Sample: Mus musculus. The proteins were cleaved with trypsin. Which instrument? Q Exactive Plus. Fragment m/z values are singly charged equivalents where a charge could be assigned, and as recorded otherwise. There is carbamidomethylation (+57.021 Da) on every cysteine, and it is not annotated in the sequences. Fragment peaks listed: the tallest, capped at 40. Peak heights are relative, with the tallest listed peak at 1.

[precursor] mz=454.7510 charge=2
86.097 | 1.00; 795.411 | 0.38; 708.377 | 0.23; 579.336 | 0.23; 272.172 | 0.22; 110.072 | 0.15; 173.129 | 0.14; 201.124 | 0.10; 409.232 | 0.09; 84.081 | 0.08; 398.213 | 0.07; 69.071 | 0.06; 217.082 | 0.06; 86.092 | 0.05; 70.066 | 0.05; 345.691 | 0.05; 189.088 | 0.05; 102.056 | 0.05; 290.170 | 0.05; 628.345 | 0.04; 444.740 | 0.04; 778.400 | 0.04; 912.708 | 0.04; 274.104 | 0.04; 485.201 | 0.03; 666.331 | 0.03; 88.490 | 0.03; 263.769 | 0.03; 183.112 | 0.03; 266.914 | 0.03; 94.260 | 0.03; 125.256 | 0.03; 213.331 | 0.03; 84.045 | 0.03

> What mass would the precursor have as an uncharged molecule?
That works out to 907.487 Da: (m/z − 1.00728) × 2.

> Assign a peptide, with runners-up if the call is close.
ISEGLHPR
Confidence: confident

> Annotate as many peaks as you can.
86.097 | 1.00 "immonium L/I"; 795.411 | 0.38 "y7"; 708.377 | 0.23 "y6"; 579.336 | 0.23 "y5"; 272.172 | 0.22 "y2"; 110.072 | 0.15 "immonium H"; 173.129 | 0.14 "a2"; 201.124 | 0.10 "b2"; 409.232 | 0.09 "y3"; 84.081 | 0.08 "?"; 398.213 | 0.07 "y7++"; 69.071 | 0.06 "?"; 217.082 | 0.06 "internal SE"; 86.092 | 0.05 "?"; 70.066 | 0.05 "immonium P"; 345.691 | 0.05 "y6-H2O++"; 189.088 | 0.05 "internal SE-CO"; 102.056 | 0.05 "immonium E"; 290.170 | 0.05 "y5++"; 628.345 | 0.04 "?"; 444.740 | 0.04 "?"; 778.400 | 0.04 "?"; 912.708 | 0.04 "?"; 274.104 | 0.04 "internal SEG"; 485.201 | 0.03 "?"; 666.331 | 0.03 "?"; 88.490 | 0.03 "?"; 263.769 | 0.03 "?"; 183.112 | 0.03 "b2-H2O"; 266.914 | 0.03 "?"; 94.260 | 0.03 "?"; 125.256 | 0.03 "?"; 213.331 | 0.03 "?"; 84.045 | 0.03 "immonium E-H2O"

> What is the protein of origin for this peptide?
T-complex protein 1 subunit zeta (Cct6a, P80317), residues 110 to 117; the same sequence is also encoded elsewhere (other genes: 1).

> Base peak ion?
Peak at m/z 86.097, assigned immonium L/I: the immonium ion of leucine or isoleucine.

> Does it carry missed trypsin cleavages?
None present.